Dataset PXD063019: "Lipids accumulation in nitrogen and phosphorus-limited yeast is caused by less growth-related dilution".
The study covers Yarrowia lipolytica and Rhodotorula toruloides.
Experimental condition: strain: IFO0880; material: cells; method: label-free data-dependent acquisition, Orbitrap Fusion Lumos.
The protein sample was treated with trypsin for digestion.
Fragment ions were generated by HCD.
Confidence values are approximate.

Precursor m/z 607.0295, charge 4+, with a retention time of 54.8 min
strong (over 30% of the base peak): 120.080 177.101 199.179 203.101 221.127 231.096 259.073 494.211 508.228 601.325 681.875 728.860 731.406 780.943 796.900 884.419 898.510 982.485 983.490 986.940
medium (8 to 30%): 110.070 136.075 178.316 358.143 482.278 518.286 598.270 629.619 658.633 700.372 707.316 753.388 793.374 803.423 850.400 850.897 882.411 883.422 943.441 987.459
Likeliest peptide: GFTFSGENESM(ox)LHNSAAFGHLR (0.90)
Calculated monoisotopic mass: 2424.0917 Da
Precursor error: -1.2 ppm
Share of listed intensity explained: 25%
Bond coverage: 8 of 21
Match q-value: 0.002
Fragment matches: y4 = 482.278; y6 = 700.372; y13++ = 728.860; y14++ = 793.374; y15++ = 850.400; y17++ = 943.441; y18++ = 986.940; y19+++ = 707.316; a2 = 177.101; immonium H = 110.070; immonium F = 120.080; y15++ isotope = 850.897